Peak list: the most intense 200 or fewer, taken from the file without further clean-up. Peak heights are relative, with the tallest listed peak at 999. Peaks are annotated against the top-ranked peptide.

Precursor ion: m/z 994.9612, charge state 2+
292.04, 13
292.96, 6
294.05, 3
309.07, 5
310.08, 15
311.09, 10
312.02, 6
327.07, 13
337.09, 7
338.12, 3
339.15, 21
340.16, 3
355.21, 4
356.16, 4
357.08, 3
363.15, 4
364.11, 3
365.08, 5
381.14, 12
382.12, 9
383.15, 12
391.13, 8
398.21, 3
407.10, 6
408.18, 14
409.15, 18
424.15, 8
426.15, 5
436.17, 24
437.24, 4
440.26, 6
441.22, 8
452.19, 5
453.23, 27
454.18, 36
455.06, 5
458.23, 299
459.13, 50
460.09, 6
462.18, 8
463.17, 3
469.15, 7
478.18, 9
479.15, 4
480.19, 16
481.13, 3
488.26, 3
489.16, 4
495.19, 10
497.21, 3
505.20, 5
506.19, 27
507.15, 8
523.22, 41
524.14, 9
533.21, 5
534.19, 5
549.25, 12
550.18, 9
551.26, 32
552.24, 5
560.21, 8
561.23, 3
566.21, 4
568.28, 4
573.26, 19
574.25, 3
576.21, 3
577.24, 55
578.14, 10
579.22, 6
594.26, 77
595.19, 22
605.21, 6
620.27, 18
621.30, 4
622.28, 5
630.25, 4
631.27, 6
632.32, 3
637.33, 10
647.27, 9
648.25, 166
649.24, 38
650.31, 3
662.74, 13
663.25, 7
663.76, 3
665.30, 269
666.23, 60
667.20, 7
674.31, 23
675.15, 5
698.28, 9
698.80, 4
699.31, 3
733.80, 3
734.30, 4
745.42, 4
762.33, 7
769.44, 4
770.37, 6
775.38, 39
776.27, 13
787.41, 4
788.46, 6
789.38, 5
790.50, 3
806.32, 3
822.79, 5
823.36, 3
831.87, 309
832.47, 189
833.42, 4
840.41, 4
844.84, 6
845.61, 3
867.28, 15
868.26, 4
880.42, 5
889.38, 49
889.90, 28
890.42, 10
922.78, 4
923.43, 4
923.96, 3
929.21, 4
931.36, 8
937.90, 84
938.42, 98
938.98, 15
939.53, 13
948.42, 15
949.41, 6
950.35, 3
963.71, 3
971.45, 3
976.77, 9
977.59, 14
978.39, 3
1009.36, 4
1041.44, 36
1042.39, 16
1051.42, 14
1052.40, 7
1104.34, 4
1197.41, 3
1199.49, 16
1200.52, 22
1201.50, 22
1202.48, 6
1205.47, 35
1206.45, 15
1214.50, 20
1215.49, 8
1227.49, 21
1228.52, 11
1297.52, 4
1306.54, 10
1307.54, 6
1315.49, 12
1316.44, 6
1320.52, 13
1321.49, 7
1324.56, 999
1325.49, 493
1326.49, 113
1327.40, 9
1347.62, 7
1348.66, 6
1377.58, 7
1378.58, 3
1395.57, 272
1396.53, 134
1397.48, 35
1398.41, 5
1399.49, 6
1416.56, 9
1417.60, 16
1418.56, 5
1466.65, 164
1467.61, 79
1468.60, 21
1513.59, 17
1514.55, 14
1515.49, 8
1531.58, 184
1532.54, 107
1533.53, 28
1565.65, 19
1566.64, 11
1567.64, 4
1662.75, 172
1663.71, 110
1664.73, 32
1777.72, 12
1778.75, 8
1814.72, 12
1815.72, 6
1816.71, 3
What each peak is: 458.23 y4, 674.31 y6, 775.38 y7, 938.42 y8, 1041.44 y9, 1227.49 y10, 1324.56 y11, 1395.57 y12, 1466.65 y13, 1662.75 y15, 831.87 y15^2, 889.38 y16^2, 937.90 y17^2, 523.22 b5, 594.26 b6, 665.30 b7, 1531.58 b14, 506.19 b5-NH3, 577.24 b6-NH3, 648.25 b7-NH3, 459.13 y4 isotope, 507.15 b5-NH3 isotope, 524.14 b5 isotope, 578.14 b6-NH3 isotope, 595.19 b6 isotope, 649.24 b7-NH3 isotope, 666.23 b7 isotope, 675.15 y6 isotope, 776.27 y7 isotope, 1042.39 y9 isotope, 1228.52 y10 isotope, 1325.49 y11 isotope, 1396.53 y12 isotope, 1467.61 y13 isotope, 1532.54 b14 isotope, 1663.71 y15 isotope
Best hit: NPDPVAAPWCYTTDPSVR, probability 99%
Molecular formula: C88H129N23O28S
Calculated mass: 1987.9098 Da
Precursor error: -1.0 ppm
Cleavages seen: 12 of 17
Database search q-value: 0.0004
Taxon: Homo sapiens
Neutral mass: 1987.908 Da

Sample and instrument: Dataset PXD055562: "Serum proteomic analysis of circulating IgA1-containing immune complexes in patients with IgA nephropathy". The sample was sourced from Homo sapiens. Digest: trypsin. The mass spectrometer used for acquisition was LTQ Orbitrap Velos. Fragment tolerance: 0.5 m/z.